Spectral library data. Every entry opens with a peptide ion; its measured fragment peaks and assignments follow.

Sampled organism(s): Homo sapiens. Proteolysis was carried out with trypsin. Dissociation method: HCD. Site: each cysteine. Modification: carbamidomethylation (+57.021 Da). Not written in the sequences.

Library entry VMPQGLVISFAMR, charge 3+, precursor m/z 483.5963
(111.044,30)
(115.087,5)
(120.081,14) = imm. F
(129.055,37)
(147.065,16)
(155.118,27)
(175.118,13) = y1
(203.121,30) = a2
(207.114,4) = internal SF-CO
(226.119,17) = internal PQ
(231.117,7) = b2
(235.107,4) = internal SF
(253.141,29)
(262.636,4) = y4²⁺
(281.136,7)
(283.139,14) = internal PQG
(284.009,4)
(297.242,13)
(360.944,12)
(368.230,6)
(377.195,25) = y3
(380.936,5)
(396.224,15) = internal PQGL
(401.285,17)
(413.201,4)
(467.300,5)
(478.265,5)
(495.292,13) = internal PQGLV
(513.247,4) = b5
(514.370,5)
(524.263,25) = y4
(608.373,4) = internal PQGLVI
(611.294,100) = y5
(615.419,18)
(626.334,16) = b6
(724.387,33) = y6
(823.444,15) = y7
(993.560,13) = y9
(1260.322,4)
(1303.036,4)
Posterior probability: 99%

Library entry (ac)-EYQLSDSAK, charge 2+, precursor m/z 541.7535
(101.071,13) = imm. Q
(102.055,17) = imm. E
(110.071,13)
(120.080,8)
(126.055,21)
(129.102,20) = y1-H2O
(136.075,26) = imm. Y
(144.065,28) = a1
(147.113,23) = y1
(175.119,10)
(197.128,8)
(218.149,10) = y2
(243.112,14)
(244.164,13)
(261.123,5)
(271.107,55)
(289.118,44)
(299.102,26)
(305.181,18) = y3
(307.128,68) = a2
(316.128,5)
(317.113,14) = b2-H2O
(334.140,6)
(335.125,14) = b2
(352.150,5)
(365.688,8) = y7-H2O²⁺
(420.207,11) = y4
(445.169,11) = b3-H2O
(463.182,6) = b3
(507.240,71) = y5
(519.617,35)
(519.953,32)
(520.290,11)
(620.324,100) = y6
(713.346,7)
(730.375,15) = y7-H2O
(731.355,68) = y7-NH3
(748.382,87) = y7
(876.426,5)
(911.447,12) = y8
Posterior probability: 99%

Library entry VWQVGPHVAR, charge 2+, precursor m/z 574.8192
(110.071,5) = imm. H
(120.081,3)
(127.087,37)
(129.102,12)
(130.087,3)
(132.081,8)
(136.076,7)
(147.113,6)
(159.092,16) = imm. W
(175.119,18) = y1
(182.129,6)
(183.113,9)
(187.087,31)
(200.139,6)
(235.119,3) = internal PH
(246.156,13) = y2
(258.161,30) = a2
(284.008,3)
(285.157,3) = internal QVG
(286.155,38) = b2
(290.172,3) = y5²⁺
(298.120,10)
(303.182,3)
(315.145,19) = internal WQ
(345.224,7) = y3
(370.246,3)
(414.213,21) = b3
(423.242,12)
(423.736,24) = y8-NH3²⁺
(449.236,3)
(516.774,9) = y9-NH3²⁺
(525.286,5) = y9²⁺
(579.336,33) = y5
(601.316,7)
(619.332,7) = y6-NH3
(636.358,100) = y6
(735.427,75) = y7
(845.477,8)
(846.468,20)
(863.485,50) = y8
Posterior probability: 99%

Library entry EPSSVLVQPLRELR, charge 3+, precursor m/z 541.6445
(101.071,9) = imm. Q
(120.081,42)
(129.066,8)
(136.075,6)
(147.076,11)
(168.076,11)
(175.119,23) = y1
(181.097,18)
(185.164,8)
(209.092,31) = b2-H2O
(228.134,7) = internal VQ
(256.128,6)
(288.202,28) = y2
(315.145,6)
(322.186,22)
(347.134,11)
(357.261,6)
(365.144,20)
(392.244,11) = y6²⁺
(436.218,8)
(456.274,8) = y7²⁺
(464.213,8)
(484.787,16)
(505.808,38) = y8²⁺
(535.946,20)
(562.349,100) = y9²⁺
(579.285,10)
(611.883,36) = y10²⁺
(646.346,48)
(655.400,24) = y11²⁺
(683.324,7)
(698.915,42) = y12²⁺
(719.880,13)
(726.355,20)
(748.391,10)
(766.455,18) = y6-NH3
(825.423,7)
(836.496,8)
(871.514,6)
(894.514,7) = y7-NH3
Posterior probability: 99%